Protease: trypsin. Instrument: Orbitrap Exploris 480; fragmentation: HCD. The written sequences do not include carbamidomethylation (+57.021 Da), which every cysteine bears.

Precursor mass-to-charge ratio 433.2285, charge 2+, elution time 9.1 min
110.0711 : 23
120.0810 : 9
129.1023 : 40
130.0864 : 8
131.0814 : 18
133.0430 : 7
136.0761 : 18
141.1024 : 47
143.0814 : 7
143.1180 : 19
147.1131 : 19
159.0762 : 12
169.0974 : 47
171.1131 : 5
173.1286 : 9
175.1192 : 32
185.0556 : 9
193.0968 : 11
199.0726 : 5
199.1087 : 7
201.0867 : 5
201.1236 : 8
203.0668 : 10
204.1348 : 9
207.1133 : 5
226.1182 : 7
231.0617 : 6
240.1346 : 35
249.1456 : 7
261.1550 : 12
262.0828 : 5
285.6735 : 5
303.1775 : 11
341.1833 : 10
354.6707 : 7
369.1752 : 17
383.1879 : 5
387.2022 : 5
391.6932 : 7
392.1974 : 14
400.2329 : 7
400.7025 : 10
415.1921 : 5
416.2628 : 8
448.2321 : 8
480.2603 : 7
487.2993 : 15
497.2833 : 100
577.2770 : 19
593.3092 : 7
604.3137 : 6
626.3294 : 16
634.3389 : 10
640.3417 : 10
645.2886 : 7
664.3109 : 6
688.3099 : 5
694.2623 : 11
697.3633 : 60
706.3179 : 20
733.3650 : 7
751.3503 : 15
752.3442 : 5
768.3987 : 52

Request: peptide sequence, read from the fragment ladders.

Converting the precursor at m/z 433.2285 (2+) to neutral mass gives 864.442 Da.

The y ions, taken from the C-terminus, build up from water plus a proton (19.018):
y1 175.1192: +156.1014 = R
y(n) 303.1775: +128.0583 = possibly Q, or A + G
y(n) 400.2329: +97.0554 = P
y(n) 497.2833: +97.0504 = P
y(n) 626.3294: +129.0461 = E
y(n) 697.3633: +71.0339 = A
y(n) 768.3987: +71.0354 = A
Beyond the last y ion, up to the whole peptide (MH+): 97.05 = P

Beginning at a proton (1.007), read the b ions from the N-terminus:
b2 169.0974: +168.0901 = possibly A + P
b3 240.1346: +71.0372 = A
b4 369.1752: +129.0406 = E

These singly charged ions give only part of the sequence: PAAEPP<128.0583>R.

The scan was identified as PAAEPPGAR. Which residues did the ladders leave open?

GA weighs 128.059, for the gap of 128.0583.
The whole peptide comes to 864.445 Da, against 864.442 measured.

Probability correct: 0.90
Assigned peaks: 175.1192: y1; 303.1775: y3; 400.2329: y4; 497.2833: y5; 249.1456: y5++; 626.3294: y6; 697.3633: y7; 768.3987: y8; 169.0974: b2; 240.1346: b3; 369.1752: b4; 480.2603: y5-NH3; 141.1024: a2; 341.1833: a4; 143.0814: AA internal; 201.0867: AE internal; 226.1182: PGA internal